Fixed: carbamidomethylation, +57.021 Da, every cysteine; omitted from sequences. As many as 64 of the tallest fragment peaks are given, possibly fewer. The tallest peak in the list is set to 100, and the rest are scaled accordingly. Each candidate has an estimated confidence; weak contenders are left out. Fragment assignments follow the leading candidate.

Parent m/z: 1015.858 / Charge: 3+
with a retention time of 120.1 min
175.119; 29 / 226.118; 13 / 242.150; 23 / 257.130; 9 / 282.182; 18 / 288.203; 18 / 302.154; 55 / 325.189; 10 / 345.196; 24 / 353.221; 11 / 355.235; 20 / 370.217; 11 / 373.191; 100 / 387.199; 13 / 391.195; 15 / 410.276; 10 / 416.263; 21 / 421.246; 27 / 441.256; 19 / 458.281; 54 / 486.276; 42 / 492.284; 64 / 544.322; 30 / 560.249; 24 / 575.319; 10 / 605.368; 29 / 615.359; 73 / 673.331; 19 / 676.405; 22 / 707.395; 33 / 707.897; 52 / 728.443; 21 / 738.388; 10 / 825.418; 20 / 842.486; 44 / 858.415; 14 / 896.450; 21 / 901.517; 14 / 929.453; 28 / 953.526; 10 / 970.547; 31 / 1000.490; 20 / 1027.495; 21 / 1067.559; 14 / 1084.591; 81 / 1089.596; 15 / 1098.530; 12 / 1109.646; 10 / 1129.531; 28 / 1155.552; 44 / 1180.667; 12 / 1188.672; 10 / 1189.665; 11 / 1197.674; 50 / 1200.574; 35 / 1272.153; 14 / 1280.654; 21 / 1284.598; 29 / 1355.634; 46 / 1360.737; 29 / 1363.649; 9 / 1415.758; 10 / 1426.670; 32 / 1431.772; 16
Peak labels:
373.191  b4
1084.591  y9
615.359  y5
302.154  b3
458.281  a5
1197.674  y10
842.486  y7
486.276  b5
970.547  y8
544.322  y4
175.119  y1
1360.737  y11
560.249  internal-PGTNW(+3.99)
345.196  a4
242.150  internal-QL
416.263  y3
1280.654  y23^2
728.443  y6
355.235  internal-GLAI
673.331  internal-PGTNW(+3.99)I
282.182  internal-AIP
288.203  y2
1431.772  y12
391.195  internal-YLN
1067.559  y9-NH3
953.526  y8-NH3
First choice: MGLAIPGTNW(+3.99)IGQAAEAYLNQNIAQQLR - 0.75

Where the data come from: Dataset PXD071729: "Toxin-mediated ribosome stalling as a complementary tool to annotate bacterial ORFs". The sample analysed here came from Mycobacterium tuberculosis H37Rv. The proteins were cleaved with trypsin. MS/MS acquired on Orbitrap Eclipse.